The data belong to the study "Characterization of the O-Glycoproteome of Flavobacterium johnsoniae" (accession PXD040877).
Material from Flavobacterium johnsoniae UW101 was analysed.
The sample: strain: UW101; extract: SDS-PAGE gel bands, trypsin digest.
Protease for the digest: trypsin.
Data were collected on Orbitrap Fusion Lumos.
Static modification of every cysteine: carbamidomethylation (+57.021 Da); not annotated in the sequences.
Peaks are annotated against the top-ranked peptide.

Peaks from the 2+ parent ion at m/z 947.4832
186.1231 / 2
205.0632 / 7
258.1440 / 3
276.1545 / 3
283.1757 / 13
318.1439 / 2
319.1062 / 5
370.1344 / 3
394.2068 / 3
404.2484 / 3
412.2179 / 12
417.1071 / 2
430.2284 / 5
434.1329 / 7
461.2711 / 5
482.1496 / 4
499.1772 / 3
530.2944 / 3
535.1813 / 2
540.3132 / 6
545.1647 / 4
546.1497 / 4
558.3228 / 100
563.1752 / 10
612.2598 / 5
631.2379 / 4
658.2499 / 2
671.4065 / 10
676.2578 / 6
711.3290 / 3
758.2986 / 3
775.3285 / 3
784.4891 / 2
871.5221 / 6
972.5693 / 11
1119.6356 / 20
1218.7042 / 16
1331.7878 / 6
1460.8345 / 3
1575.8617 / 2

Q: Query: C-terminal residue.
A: Lysine [K].

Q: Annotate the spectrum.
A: y2 = 276.15 | y3 = 404.25 | y4 = 461.27 | y5 = 558.32 | y6 = 671.41 | y7 = 784.49 | y8 = 871.52 | y9 = 972.57 | y10 = 1119.64 | y11 = 1218.70 | y12 = 1331.79 | y13 = 1460.83 | y14 = 1575.86 | b2 = 205.06 | b3 = 319.11 | b4 = 434.13 | b5 = 563.18 | b6 = 676.26 | b7 = 775.33 | y2-H2O = 258.14 | y5-H2O = 540.31 | b4-CH4SO = 370.13 | b4-NH3 = 417.11 | b5-CH4SO = 499.18 | b5-H2O = 545.16 | b5-NH3 = 546.15 | b6-CH4SO = 612.26 | b6-H2O = 658.25 | b7-CH4SO = 711.33 | b7-NH3 = 758.30 | a5 = 535.18 | internal GK = 186.12 | internal PGK = 283.18 | internal PGKE = 412.22

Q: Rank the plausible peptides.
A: M(ox)GNDEIVFTSLIPGKEK
Reliability: 99%
Competing matches: none

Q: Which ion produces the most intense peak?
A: The m/z 558.3228 peak is y5, meaning the last 5 residues (PGKEK), charge 1+.

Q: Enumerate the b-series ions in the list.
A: b2, b3, b4, b5, b6 and b7.